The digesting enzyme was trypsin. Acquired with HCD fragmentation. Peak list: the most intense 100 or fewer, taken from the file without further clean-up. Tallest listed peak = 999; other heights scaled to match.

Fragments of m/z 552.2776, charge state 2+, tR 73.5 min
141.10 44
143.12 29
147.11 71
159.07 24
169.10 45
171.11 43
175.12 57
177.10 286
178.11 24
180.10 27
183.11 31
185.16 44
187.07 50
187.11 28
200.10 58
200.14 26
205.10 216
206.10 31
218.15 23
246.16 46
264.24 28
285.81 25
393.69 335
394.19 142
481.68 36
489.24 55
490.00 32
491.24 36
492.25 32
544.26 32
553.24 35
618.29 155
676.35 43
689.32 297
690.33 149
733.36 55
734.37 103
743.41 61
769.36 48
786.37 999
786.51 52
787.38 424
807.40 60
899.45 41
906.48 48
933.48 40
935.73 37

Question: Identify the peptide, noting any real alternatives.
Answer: GFLPAENEAR
Confidence: very high

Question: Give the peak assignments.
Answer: {"141.10": "internal PA-CO", "169.10": "internal PA", "175.12": "y(1)", "177.10": "a(2)", "178.11": "a(2) isotope", "205.10": "b(2)", "206.10": "b(2) isotope", "246.16": "y(2)", "393.69": "y(7)²⁺", "394.19": "y(7)²⁺ isotope", "489.24": "y(4)", "618.29": "y(5)", "689.32": "y(6)", "690.33": "y(6) isotope", "786.37": "y(7)", "787.38": "y(7) isotope", "899.45": "y(8)"}

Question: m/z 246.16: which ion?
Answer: m/z: 246.16 | Ion: y(2) | Description: the last 2 residues (AR), charge 1+